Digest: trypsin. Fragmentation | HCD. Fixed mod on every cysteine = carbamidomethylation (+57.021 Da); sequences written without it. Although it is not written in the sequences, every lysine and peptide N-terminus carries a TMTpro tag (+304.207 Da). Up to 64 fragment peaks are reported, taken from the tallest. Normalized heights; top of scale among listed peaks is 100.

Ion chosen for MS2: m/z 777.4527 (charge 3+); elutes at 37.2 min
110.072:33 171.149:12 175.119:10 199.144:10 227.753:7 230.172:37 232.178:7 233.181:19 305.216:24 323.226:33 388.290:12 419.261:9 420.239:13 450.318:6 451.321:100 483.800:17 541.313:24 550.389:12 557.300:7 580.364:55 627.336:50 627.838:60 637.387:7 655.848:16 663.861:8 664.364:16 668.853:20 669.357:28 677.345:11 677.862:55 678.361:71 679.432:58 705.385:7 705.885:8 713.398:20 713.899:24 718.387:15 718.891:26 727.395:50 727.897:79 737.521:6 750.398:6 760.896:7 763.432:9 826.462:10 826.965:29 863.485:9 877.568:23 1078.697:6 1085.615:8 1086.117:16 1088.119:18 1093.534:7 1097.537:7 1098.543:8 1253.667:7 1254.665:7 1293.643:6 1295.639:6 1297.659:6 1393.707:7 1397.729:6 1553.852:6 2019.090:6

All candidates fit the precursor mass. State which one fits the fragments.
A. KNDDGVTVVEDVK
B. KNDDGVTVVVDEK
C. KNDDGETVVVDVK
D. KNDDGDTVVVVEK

Option D, KNDDGDTVVVVEK. Ion types: b and y; matched: 5 for A, 5 for B, 5 for C and 12 for D.

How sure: 0.99
Assigned peaks: 451.32 (y1), 580.36 (y2), 679.43 (y3), 877.57 (y5), 737.52 (b1), 483.80 (b3^2+), 541.31 (b4^2+), 1253.67 (b6), 627.34 (b6^2+), 677.86 (b7^2+), 727.40 (b8^2+), 826.46 (b10^2+), 668.85 (b7-18^2+), 718.39 (b8-18^2+), 171.15 (internal VV-28), 199.14 (internal VV), 305.22 (tag ion), 627.84 (b6^2+ iso1), 669.36 (b7-18^2+ iso1), 678.36 (b7^2+ iso1), 718.89 (b8-18^2+ iso1), 727.90 (b8^2+ iso1), 1254.67 (b6 iso1)